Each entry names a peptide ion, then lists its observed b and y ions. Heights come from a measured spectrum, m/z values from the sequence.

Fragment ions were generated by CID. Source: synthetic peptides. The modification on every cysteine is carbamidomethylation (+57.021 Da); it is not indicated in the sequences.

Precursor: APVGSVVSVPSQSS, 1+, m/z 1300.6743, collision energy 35
412.219:3 <b5>
505.225:23 <y5>
511.287:15 <b6>
604.294:8 <y6>
610.356:25 <b7>
691.326:7 <y7>
697.388:18 <b8>
790.394:8 <y8>
796.456:100 <b9>
980.541:5 <b11>
1033.516:8 <y11>
1108.600:18 <b12>
1132.584:2 <y12>
1195.632:37 <b13>
1229.637:3 <y13>

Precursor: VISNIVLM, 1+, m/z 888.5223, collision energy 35
414.235:3 <b4>
475.295:1 <y4>
527.319:25 <b5>
589.338:4 <y5>
626.387:67 <b6>
676.370:1 <y6>
739.471:100 <b7>

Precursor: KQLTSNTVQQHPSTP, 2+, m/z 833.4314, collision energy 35
370.245:4 <b3>
387.211:4 <b7²⁺>
401.203:10 <y4>
447.227:5 <y8²⁺>
471.293:1 <b4>
500.775:2 <b9²⁺>
538.262:8 <y5>
554.773:1 <y10²⁺>
564.804:2 <b10²⁺>
598.289:7 <y11²⁺>
633.333:21 <b11²⁺>
648.813:4 <y12²⁺>
666.321:5 <y6>
672.367:9 <b6>
681.860:8 <b12²⁺>
705.355:5 <y13²⁺>
725.376:18 <b13²⁺>
769.384:100 <y14²⁺>
773.415:10 <b7>
775.900:71 <b14²⁺>
794.379:13 <y7>
872.484:7 <b8>
893.448:9 <y8>
994.495:6 <y9>
1000.542:5 <b9>
1128.601:13 <b10>
1195.570:9 <y11>
1265.660:47 <b11>
1296.618:8 <y12>
1409.702:7 <y13>
1537.760:1 <y14>

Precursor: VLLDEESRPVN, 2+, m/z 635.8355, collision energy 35
213.160:11 <b2>
232.129:2 <y2>
326.244:8 <b3>
329.182:55 <y3>
415.704:2 <y7²⁺>
441.271:11 <b4>
471.748:6 <b8²⁺>
473.217:2 <y8²⁺>
485.283:22 <y4>
520.275:12 <b9²⁺>
529.759:24 <y9²⁺>
569.809:34 <b10²⁺>
570.313:31 <b5>
572.315:28 <y5>
586.301:10 <y10²⁺>
699.356:11 <b6>
701.358:20 <y6>
786.388:11 <b7>
830.400:17 <y7>
942.489:100 <b8>
945.427:36 <y8>
1039.542:2 <b9>
1058.511:36 <y9>
1138.610:17 <b10>

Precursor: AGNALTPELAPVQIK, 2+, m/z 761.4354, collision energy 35
314.146:3 <b4>
427.230:6 <b5>
528.278:17 <b6>
548.324:1 <y10²⁺>
584.377:22 <y5>
655.414:9 <y6>
768.498:2 <y7>
867.457:4 <b9>
897.540:2 <y8>
938.494:11 <b10>
994.593:100 <y9>
1095.641:37 <y10>
1134.615:1 <b12>
1208.725:6 <y11>
1262.674:1 <b13>
1375.758:2 <b14>

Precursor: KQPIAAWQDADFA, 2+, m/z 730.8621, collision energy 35
237.123:14 <y2>
257.161:10 <b2>
352.150:6 <y3>
398.229:3 <b7²⁺>
423.187:3 <y4>
467.298:40 <b4>
519.772:6 <b9²⁺>
538.335:45 <b5>
555.291:6 <b10²⁺>
609.372:69 <b6>
612.804:49 <b11²⁺>
666.273:45 <y6>
686.338:100 <b12²⁺>
795.451:62 <b7>
852.352:57 <y7>
923.510:65 <b8>
994.427:44 <y9>
1038.537:15 <b9>
1107.510:2 <y10>
1109.574:28 <b10>
1204.563:57 <y11>
1224.601:57 <b11>

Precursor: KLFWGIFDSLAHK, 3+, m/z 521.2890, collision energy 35
234.650:33 <y4²⁺>
409.214:33 <y7²⁺>
717.382:100 <y12²⁺>
745.440:33 <b6>

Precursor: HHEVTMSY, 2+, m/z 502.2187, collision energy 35
182.081:34 <y1>
269.113:63 <y2>
275.125:8 <b2>
302.646:3 <b5²⁺>
368.166:6 <b6²⁺>
400.154:10 <y3>
404.168:5 <b3>
411.682:100 <b7²⁺>
600.270:2 <y5>
604.284:16 <b5>
729.312:1 <y6>
735.324:68 <b6>
822.356:41 <b7>

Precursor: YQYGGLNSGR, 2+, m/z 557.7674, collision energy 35
292.129:36 <b2>
319.172:3 <y3>
412.206:1 <y8²⁺>
433.215:7 <y4>
455.193:10 <b3>
476.236:3 <y9²⁺>
512.214:2 <b4>
546.299:2 <y5>
603.321:6 <y6>
660.342:29 <y7>
682.320:3 <b6>
796.362:1 <b7>
823.406:100 <y8>